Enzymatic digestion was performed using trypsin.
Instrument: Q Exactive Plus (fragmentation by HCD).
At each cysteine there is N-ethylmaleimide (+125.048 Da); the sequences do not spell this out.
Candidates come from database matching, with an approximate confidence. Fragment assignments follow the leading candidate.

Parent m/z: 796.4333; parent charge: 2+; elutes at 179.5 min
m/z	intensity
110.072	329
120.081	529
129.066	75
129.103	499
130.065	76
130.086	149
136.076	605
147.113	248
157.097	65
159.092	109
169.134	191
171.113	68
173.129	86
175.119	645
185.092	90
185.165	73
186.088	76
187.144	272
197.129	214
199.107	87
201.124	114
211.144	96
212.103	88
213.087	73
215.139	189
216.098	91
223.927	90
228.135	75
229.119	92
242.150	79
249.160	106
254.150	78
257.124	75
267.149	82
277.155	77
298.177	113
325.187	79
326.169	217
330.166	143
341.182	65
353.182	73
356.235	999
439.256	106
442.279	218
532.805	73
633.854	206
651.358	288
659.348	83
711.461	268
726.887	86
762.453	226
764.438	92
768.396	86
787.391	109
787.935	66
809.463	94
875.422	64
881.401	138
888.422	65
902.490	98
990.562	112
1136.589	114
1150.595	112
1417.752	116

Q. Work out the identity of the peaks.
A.
175.119 → y1 +R
442.279 → y4 +PAV
711.461 → y6 +LR
356.235 → y6^2
633.854 → y10^2
726.887 → y12^2 +GE
197.129 → b2 +[Delta:H(2)C(2)]-LG
326.169 → b3 +E
439.256 → b4 +L
881.401 → b7 +CVD
1150.595 → b9 +LR
1417.752 → b12 +PAV
809.463 → y7-NH3
1136.589 → y9-NH3
169.134 → a2
298.177 → a3

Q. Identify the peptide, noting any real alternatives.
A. [Delta:H(2)C(2)]-LGELCVDLRPAVR
Reliability: 85%